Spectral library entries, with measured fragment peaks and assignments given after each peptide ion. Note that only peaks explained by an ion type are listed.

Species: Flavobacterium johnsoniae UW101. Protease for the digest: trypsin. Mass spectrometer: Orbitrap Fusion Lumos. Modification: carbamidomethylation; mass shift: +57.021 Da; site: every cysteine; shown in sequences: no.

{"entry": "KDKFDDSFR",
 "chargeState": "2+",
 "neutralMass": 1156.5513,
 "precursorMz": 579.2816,
 "mass": [120.081,175.118,226.118,244.129,409.220,457.720,570.770,786.341,914.438,1029.463],
 "rel_int": [22,16,40,24,31,19,47,53,100,46],
 "annotation": ["immonium F","y1+","b2-H2O+","b2+","y3+","y7++","p-NH3++","y6+","y7+","y8+"]}
Confidence: firm

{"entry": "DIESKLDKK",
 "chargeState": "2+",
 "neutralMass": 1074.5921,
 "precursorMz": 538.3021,
 "mass": [129.102,130.086,147.112,201.123,215.138,216.134,229.118,243.133,244.128,257.196,258.181,275.207,330.166,357.212,358.161,390.233,415.242,424.248,444.245,445.193,458.258,480.790,481.292,503.316,529.297,555.276,573.287,631.413,668.359,686.372,700.435,718.445,801.398,829.477,847.487,929.498],
 "rel_int": [37,9,19,100,4,8,25,2,3,6,3,28,2,3,7,4,10,6,6,5,2,2,3,7,7,5,12,6,4,8,3,28,22,13,44,4],
 "annotation": ["y1-H2O+","y1-NH3+","y1+","a2+","int IE-CO","int SK","b2+","int IE","int DK","y2-H2O+","y2-NH3+","y2+","a3+","int KLD","b3+","y3+","y7-H2O++","y7++","int SKLD","b4+","int IESK","y8++","y8++ iso1","y4+","p-H2O++","b5-H2O+","b5+","y5+","b6-H2O+","b6+","y6-H2O+","y6+","b7+","y7-H2O+","y7+","b8+"]}
Confidence: firm

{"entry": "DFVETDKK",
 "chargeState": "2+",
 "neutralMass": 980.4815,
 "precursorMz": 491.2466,
 "mass": [120.080,129.102,130.086,147.112,201.123,219.149,229.118,235.107,244.128,247.143,257.197,263.102,275.207,327.165,345.176,346.124,360.198,362.170,390.234,433.732,445.191,474.220,602.312,620.322,701.380,719.390],
 "rel_int": [12,21,2,8,4,5,9,100,7,3,4,39,26,3,4,2,3,3,3,2,3,3,14,32,4,44],
 "annotation": ["immonium F","y1-H2O+","y1-NH3+","y1+","int VE-CO","int FV-CO","int VE","a2+","int DK","int FV","y2-H2O+","b2+","y2+","int TDK-H2O","int TDK","int ETD","y6++","b3+","y3+","y7++","int VETD","int ETDK","y5-H2O+","y5+","y6-H2O+","y6+"]}
Confidence: firm